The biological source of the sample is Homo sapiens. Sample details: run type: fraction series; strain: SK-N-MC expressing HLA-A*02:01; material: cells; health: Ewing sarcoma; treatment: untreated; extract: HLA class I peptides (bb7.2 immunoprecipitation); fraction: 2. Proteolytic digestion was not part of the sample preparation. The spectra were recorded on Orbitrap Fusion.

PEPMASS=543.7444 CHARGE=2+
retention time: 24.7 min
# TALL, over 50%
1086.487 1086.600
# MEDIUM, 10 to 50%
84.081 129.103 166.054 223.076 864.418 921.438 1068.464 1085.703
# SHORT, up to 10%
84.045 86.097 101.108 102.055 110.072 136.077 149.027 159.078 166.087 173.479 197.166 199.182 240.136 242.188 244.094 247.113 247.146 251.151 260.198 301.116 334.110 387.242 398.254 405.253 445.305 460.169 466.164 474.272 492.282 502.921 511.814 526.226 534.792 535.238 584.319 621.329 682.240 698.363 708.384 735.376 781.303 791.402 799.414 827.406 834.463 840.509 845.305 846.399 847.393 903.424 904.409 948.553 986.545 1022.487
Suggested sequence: KLYSENEGM(+15.99) (99%)
Intensity explained: 53% | Cleavages seen: 7 of 8 | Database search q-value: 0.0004 | Taxon: Homo sapiens | Residues whose order the peaks leave open: K1-L2
Annotation: y1 +M(+15.99) at 166.054, y2 +G at 223.076, y4 +NE at 466.164, y6 +SE at 682.240, y7 +Y at 845.305, b2 +KL at 242.188, b3 +Y at 405.253, b4 +S at 492.282, b5 +E at 621.329, b6 +N at 735.376, b7 +E at 864.418, b8 +G at 921.438, y2-CH4SO at 159.078, y3-H2O at 334.110, y7-CH4SO at 781.303, b3-H2O at 387.242, b4-H2O at 474.272, b7-H2O at 846.399, b7-NH3 at 847.393, b8-H2O at 903.424, b8-NH3 at 904.409, a1 at 101.108, precursor-NH3^2+ at 535.238, precursor at 1086.487, internal NEG at 301.116, internal SENE at 460.169, immonium E-H2O at 84.045, immonium K-NH3 at 84.081, immonium L/I at 86.097, immonium E at 102.055, immonium Y at 136.077